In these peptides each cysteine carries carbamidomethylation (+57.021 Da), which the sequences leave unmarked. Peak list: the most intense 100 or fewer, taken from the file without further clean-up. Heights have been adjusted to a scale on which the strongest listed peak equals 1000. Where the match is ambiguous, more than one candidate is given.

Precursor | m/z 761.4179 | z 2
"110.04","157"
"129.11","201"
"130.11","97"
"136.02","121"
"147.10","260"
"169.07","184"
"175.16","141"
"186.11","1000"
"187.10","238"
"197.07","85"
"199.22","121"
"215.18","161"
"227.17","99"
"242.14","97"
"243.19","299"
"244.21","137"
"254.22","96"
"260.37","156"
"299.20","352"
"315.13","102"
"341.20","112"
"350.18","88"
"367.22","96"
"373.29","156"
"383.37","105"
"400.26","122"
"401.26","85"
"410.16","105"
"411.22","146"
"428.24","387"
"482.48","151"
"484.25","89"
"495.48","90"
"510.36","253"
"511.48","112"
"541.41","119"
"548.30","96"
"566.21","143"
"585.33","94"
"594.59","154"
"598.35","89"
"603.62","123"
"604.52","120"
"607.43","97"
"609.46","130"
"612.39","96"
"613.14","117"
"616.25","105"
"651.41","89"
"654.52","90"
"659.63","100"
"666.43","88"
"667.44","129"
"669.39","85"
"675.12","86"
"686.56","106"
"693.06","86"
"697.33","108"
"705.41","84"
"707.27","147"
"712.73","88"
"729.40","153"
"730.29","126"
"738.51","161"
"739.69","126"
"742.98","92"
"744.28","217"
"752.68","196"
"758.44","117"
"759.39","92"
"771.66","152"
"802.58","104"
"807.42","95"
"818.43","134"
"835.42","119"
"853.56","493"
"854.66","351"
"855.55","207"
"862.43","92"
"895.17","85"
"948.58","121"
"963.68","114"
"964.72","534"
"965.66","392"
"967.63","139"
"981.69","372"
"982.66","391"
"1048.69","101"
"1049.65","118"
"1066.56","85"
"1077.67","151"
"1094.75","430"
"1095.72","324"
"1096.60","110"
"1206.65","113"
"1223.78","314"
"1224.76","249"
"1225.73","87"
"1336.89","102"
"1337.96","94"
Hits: {"GQIEIQN(+0.98)EVHLIK": 0.98}
Modified residues: deamidation on N7 | Formula: C67H112N18O22 | Calculated monoisotopic mass: 1520.8199 Da | Mass error: +0.9 ppm | Explained intensity: 45% | Bonds covered: 11 of 12 | Order taken from the database: G1-Q2
Assignments:
imm H 110.04
y1-H2O 129.11
y1 147.10
b2-NH3 169.07
b2 186.11
y2-NH3 243.19
y2 260.37
b3 299.20
y3 373.29
a4 400.26
b4-H2O 410.16
b4-NH3 411.22
b4 428.24
y4 510.36
y4 iso1 511.48
b5 541.41
y5 609.46
y10(2+) 612.39
b6-H2O 651.41
b6 669.39
y6 738.51
parent-H2O(2+) 752.68
y7 853.56
y8 981.69
y9-NH3 1077.67
y9 1094.75
y9 iso1 1095.72
y10-NH3 1206.65
y10 1223.78
y10 iso1 1224.76
y11 1336.89
y11 iso1 1337.96

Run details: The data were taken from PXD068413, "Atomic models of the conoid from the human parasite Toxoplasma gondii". The sample derives from Toxoplasma gondii. The sample was digested using trypsin. The data come from Orbitrap Eclipse. MS2 resolution: low (0.5 m/z tolerance).